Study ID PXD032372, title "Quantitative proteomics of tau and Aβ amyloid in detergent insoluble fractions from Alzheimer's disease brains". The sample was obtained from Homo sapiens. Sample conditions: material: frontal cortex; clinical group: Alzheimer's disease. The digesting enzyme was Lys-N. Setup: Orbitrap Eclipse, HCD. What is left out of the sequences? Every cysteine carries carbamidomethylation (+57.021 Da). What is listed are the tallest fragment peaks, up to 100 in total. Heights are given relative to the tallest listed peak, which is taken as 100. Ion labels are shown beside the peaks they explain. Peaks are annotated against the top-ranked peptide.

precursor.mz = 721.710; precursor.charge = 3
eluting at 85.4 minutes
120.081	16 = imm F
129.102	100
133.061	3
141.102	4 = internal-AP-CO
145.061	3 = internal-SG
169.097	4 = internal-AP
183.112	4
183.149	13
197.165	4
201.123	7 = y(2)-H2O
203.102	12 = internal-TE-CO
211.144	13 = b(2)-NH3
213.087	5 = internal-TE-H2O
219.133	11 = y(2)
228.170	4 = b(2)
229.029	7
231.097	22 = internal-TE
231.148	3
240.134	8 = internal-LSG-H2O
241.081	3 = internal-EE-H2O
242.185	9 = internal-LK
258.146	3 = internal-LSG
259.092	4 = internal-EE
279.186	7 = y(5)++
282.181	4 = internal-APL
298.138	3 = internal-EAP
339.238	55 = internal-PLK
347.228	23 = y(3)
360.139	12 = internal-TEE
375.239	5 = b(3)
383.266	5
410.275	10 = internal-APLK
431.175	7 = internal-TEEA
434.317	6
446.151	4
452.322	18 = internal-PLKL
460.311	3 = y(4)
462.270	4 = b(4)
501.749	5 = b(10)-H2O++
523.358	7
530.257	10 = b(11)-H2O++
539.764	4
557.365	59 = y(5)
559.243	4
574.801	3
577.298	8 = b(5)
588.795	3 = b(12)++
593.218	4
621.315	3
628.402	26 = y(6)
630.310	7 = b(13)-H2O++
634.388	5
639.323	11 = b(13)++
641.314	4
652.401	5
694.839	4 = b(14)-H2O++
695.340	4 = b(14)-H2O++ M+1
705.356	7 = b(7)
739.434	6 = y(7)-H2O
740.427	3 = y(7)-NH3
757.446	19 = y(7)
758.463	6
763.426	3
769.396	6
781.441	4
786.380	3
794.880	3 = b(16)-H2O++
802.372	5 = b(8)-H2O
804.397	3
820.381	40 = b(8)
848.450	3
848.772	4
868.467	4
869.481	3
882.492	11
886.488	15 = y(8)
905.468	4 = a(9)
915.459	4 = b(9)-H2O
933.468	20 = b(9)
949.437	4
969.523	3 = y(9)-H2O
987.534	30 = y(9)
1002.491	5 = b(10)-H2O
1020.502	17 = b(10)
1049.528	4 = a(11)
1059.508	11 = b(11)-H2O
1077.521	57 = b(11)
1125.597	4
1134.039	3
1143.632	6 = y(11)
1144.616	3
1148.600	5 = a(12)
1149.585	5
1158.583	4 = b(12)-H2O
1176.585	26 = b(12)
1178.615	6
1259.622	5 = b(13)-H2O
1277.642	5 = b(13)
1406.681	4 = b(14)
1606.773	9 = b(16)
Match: KVFSN[Deamidated]GADLSGVTEEAPLKLS [near certain, 99%]
PTMs: deamidation on N5
Molecular formula: C95H155N23O34
Calculated monoisotopic mass: 2162.1107 Da
Share of listed intensity explained: 73%
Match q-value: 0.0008
From protein: Alpha-1-antitrypsin (SERPINA1, P01009)
Residues: 334-354
Measured neutral mass: 2162.108 Da